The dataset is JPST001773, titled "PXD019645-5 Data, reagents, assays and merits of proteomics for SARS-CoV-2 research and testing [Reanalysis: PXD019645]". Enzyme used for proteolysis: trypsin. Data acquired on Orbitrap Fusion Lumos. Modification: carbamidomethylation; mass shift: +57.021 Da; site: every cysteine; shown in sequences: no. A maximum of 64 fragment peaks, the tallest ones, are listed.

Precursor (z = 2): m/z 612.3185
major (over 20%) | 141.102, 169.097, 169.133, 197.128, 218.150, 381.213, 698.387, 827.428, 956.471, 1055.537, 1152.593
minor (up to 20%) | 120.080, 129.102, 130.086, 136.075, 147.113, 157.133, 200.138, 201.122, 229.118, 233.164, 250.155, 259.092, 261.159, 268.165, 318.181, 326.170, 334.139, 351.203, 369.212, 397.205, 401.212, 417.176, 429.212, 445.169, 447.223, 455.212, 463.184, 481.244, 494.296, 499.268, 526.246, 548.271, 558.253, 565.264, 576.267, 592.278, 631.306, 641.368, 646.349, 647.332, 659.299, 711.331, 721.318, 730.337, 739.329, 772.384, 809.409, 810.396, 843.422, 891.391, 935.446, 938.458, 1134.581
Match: APVEEGFLYAK
Certainty: 99%
PTMs: none
Monoisotopic mass: 1222.6234 Da
Precursor error: -0.8 ppm
Cleavages seen: 10 of 10
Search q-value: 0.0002
Observed mass: 1222.622 Da
Residues the ladder does not order: none
Peak assignments: imm. F at 120.080 | y1-H2O at 129.102 | y1-NH3 at 130.086 | imm. Y at 136.075 | a2 at 141.102 | y1 at 147.113 | b2 at 169.097 | int. PV-CO at 169.133 | int. PV at 197.128 | y2-H2O at 200.138 | y2-NH3 at 201.122 | y2 at 218.150 | int. VE at 229.118 | int. FL-CO at 233.164 | b3-H2O at 250.155 | int. EE at 259.092 | int. FL at 261.159 | b3 at 268.165 | int. GFL at 318.181 | int. PVE at 326.170 | int. EGF at 334.139 | a4 at 369.212 | y3 at 381.213 | b4 at 397.205 | int. EGFL at 447.223 | int. PVEE at 455.212 | int. EEGF at 463.184 | int. GFLY at 481.244 | y4 at 494.296 | b5 at 526.246 | b6-H2O at 565.264 | y5 at 641.368 | int. PVEEGF at 659.299 | y6 at 698.387 | b7 at 730.337 | y7-NH3 at 810.396 | y7 at 827.428 | b8 at 843.422 | y8-H2O at 938.458 | y8 at 956.471 | y9 at 1055.537 | y10-H2O at 1134.581 | y10 at 1152.593